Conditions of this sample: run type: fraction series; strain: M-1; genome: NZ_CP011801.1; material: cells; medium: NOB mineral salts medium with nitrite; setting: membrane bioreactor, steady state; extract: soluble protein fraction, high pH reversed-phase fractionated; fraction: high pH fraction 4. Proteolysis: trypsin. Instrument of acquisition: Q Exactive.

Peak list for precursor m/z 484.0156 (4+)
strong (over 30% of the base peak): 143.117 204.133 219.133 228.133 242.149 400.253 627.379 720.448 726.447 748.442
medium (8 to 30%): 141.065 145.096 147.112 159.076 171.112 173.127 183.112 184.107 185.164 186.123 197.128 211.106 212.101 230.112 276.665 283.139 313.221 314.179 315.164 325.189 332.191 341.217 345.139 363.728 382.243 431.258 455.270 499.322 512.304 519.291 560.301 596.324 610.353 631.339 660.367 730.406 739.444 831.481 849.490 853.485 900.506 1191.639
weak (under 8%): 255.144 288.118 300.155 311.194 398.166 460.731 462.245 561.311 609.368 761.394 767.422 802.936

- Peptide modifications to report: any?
  None.

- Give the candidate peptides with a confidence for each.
  VAGTADVKPGHGIVAEVQGK 99%

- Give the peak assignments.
  143.117 [a(2)]; 147.112 [y(1)]; 171.112 [b(2)]; 186.123 [y(2)-H2O]; 204.133 [y(2)]; 212.101 [int AGT-H2O]; 228.133 [b(3)]; 230.112 [int AGT]; 288.118 [int TAD]; 300.155 [int VAE]; 314.179 [y(3)-H2O]; 315.164 [y(3)-NH3]; 332.191 [y(3)]; 341.217 [int GIVA]; 345.139 [int GTAD]; 382.243 [int VKPG]; 431.258 [y(4)]; 462.245 [int PGHGI]; 519.291 [y(10) 2+]; 560.301 [y(5)]; 561.311 [int PGHGIV]; 596.324 [y(12) 2+]; 631.339 [y(6)]; 660.367 [y(13) 2+]; 730.406 [y(7)]; 767.422 [y(15) 2+]; 802.936 [y(16) 2+]; 900.506 [y(9)]; 1191.639 [y(12)]